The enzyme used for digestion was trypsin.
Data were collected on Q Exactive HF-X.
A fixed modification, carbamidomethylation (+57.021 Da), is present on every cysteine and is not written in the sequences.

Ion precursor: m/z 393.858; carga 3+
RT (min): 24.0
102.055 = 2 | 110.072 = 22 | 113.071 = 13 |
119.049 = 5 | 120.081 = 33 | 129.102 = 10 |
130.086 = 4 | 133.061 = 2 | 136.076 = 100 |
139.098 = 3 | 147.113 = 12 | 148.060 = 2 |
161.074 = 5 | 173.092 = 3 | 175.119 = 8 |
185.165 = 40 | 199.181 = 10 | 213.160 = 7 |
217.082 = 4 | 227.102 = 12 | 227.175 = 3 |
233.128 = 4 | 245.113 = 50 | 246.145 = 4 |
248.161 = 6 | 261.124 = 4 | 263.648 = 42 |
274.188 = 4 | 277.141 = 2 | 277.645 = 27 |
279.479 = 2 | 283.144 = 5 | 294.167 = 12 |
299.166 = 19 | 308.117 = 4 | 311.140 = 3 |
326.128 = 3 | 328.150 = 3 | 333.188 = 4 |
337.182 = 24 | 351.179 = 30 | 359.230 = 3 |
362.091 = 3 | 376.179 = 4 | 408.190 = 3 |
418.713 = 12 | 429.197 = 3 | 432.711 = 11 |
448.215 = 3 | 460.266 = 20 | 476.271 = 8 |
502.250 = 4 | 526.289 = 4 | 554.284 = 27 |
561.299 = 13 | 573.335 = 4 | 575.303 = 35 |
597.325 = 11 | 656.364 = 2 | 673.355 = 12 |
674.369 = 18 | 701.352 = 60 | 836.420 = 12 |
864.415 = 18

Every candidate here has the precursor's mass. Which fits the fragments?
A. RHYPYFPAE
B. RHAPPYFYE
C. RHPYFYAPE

C
b and y ions with a match: 6 for A, 2 for B and 9 for C.

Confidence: 99%
Fragment matches: 148.060 (y1); 245.113 (y2); 294.167 (b2); 554.284 (b4); 277.645 (b4 2+); 701.352 (b5); 351.179 (b5 2+); 864.415 (b6); 432.711 (b6 2+); 227.102 (y2-H2O); 277.141 (b2-NH3); 526.289 (a4); 673.355 (a5); 836.420 (a6); 233.128 (internal PY-CO); 261.124 (internal PY); 283.144 (internal YF-CO); 311.140 (internal YF); 408.190 (internal PYF); 102.055 (imm. E); 110.072 (imm. H); 120.081 (imm. F); 136.076 (imm. Y)